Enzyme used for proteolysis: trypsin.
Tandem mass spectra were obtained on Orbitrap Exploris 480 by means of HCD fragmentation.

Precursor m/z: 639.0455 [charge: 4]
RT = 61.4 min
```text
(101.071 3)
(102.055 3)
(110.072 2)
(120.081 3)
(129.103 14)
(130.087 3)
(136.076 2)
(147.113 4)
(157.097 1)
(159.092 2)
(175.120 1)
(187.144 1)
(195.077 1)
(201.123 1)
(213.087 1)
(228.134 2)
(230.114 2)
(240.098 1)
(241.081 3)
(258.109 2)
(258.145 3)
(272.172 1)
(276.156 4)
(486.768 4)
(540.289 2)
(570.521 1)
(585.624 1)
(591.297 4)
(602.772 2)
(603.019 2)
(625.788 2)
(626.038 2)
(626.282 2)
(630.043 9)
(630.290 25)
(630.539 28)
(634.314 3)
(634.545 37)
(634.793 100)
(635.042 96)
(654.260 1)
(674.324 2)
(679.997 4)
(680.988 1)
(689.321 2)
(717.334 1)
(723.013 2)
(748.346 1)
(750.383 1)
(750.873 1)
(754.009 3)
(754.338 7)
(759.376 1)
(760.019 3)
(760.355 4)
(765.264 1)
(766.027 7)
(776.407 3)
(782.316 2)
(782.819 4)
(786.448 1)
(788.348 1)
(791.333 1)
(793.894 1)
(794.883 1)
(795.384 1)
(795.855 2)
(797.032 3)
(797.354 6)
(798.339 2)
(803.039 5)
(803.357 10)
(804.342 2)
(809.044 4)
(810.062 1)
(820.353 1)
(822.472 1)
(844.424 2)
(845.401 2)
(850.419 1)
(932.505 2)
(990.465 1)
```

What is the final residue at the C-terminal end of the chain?
K, lysine.

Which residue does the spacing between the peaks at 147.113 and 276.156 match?
The gap amounts to 129.043; the matching residue is glutamate (E) at residue mass 129.043.

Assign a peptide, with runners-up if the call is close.
QEEEHEQREEQEWPRKEEK
Match probability: 99%
Competing matches: none in contention

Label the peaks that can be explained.
147.113: y1, 276.156: y2, 786.448: y6, 486.768: y7^2, 591.297: y13^3, 634.314: y14^3, 679.997: y15^3, 723.013: y16^3, 766.027: y17^3, 809.044: y18^3, 258.109: b2, 791.333: b12^2, 129.103: y1-H2O, 130.087: y1-NH3, 258.145: y2-H2O, 240.098: b2-H2O, 241.081: b2-NH3, 765.264: b6-NH3, 654.260: b10-NH3^2, 782.316: b12-H2O^2, 782.819: b12-NH3^2, 101.071: a1, 230.114: a2, 634.545: prec-H2O^4, 634.793: prec-NH3^4, 102.055: immonium E, 110.072: immonium H, 159.092: immonium W, 635.042: prec-NH3^4 M+1

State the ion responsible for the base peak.
The signal at m/z 634.793 corresponds to prec-NH3^4, namely the whole peptide after loss of ammonia.

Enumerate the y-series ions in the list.
y1, y2, y6, y7, y13, y14, y15, y16, y17 and y18.